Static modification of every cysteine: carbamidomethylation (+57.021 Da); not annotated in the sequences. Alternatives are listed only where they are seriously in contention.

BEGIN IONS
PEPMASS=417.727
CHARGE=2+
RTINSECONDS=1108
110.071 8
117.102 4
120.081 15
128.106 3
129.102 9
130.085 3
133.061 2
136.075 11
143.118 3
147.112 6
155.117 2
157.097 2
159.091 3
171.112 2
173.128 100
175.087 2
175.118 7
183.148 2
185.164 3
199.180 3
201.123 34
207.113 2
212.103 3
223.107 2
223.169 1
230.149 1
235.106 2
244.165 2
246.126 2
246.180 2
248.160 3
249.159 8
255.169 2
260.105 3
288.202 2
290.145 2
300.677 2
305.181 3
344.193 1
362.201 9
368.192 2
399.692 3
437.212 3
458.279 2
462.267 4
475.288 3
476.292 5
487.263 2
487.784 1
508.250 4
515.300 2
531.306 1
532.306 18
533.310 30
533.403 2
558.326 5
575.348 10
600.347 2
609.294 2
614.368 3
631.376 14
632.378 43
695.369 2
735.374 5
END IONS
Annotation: y1 at 175.118 | b2 at 260.105 | y2 at 288.202 | y6^2+ at 368.192 | y4 at 462.267 | y5-17 at 558.326 | y5 at 575.348 | y6 at 735.374
Peptide candidates: {"VCLSSIR": "strong"}
Intensity explained: 9%
Neutral mass: 833.439 Da

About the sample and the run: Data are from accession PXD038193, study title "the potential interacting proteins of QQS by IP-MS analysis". Organism(s): Arabidopsis thaliana. Recorded for this sample: material: anthers; time: flower stage 12-15; genotype: QQS overexpression (35S:QQS-Flag); extract: anti-FLAG immunoprecipitation. Peptides were generated by digestion with trypsin. The peptide ions were fragmented by HCD; the mass spectrometer was LTQ.